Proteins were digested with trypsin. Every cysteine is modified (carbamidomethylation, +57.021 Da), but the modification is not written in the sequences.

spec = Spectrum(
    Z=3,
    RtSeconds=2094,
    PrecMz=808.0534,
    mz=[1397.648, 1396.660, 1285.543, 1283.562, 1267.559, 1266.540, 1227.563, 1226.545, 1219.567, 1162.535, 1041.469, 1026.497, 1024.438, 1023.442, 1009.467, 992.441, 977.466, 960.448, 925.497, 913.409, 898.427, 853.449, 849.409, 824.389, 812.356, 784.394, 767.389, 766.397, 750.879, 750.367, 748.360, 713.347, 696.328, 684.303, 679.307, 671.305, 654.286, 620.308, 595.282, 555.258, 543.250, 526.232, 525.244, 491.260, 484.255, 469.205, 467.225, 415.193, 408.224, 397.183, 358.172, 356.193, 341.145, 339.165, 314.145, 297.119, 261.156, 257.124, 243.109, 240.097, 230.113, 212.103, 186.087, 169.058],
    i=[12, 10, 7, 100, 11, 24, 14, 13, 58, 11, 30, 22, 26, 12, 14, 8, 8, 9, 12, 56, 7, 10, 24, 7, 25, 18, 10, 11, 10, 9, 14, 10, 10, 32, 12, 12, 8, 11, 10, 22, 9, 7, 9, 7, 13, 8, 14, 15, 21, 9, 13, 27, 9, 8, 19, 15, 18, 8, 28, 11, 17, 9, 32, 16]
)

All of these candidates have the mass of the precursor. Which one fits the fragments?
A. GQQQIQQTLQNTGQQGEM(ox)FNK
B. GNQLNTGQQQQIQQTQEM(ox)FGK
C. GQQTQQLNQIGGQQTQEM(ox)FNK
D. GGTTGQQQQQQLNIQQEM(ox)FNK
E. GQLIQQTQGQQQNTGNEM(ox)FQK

C, namely GQQTQQLNQIGGQQTQEM(ox)FNK. Matches among the b and y ions: 6 for A, 1 for B, 18 for C, 5 for D and 2 for E.

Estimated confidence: very strong
Annotation: b2-NH3 at 169.058 | b2 at 186.087 | internal QT-H2O at 212.103 | internal QT at 230.113 | internal NQ at 243.109 | internal QQ at 257.124 | y2 at 261.156 | b3-NH3 at 297.119 | b3 at 314.145 | internal QLN at 356.193 | internal QQT at 358.172 | b4-H2O at 397.183 | y3 at 408.224 | b4 at 415.193 | y4-CH4SO at 491.260 | b5-H2O at 525.244 | b5-NH3 at 526.232 | b5 at 543.250 | y4 at 555.258 | y5-CH4SO at 620.308 | b6-NH3 at 654.286 | b6 at 671.305 | y5 at 684.303 | y6-CH4SO at 748.360 | b7 at 784.394 | y6 at 812.356 | y7-CH4SO at 849.409 | b8 at 898.427 | y7 at 913.409 | y8-CH4SO at 977.466 | b9-NH3 at 1009.467 | y8-NH3 at 1024.438 | b9 at 1026.497 | y8 at 1041.469 | y11-CH4SO at 1219.567 | y10 at 1226.545 | y11-NH3 at 1266.540 | y11 at 1283.562 | y12 at 1396.660